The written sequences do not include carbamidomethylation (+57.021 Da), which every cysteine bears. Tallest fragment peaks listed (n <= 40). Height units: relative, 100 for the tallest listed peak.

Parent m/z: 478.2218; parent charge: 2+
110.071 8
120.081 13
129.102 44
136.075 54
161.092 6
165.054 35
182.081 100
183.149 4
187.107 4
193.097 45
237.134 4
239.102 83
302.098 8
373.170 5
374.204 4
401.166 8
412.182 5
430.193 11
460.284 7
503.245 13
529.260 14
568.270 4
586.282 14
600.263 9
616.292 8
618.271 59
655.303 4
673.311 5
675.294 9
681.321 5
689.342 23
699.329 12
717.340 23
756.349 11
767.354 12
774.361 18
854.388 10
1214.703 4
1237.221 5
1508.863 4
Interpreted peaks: 136.08 [imm. Y] | 161.09 [a2] | 182.08 [y1] | 239.10 [y2] | 302.10 [internal GED] | 374.20 [b4] | 401.17 [internal GEDV] | 430.19 [internal KGED] | 503.25 [b5] | 600.26 [b6-H2O] | 618.27 [b6] | 689.34 [a7] | 699.33 [b7-H2O] | 717.34 [b7] | 756.35 [b8-H2O] | 767.35 [y7] | 774.36 [b8] | 854.39 [y8]
Suggested sequence: TSKGEDVGY
Certainty: confident
Modifications: none
Formula: C40H62N10O17
Precursor mass error: -0.4 ppm
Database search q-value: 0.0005
Neutral mass: 954.429 Da

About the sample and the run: Proteolytic digestion was not part of the sample preparation. MS/MS acquired on Orbitrap Fusion Lumos.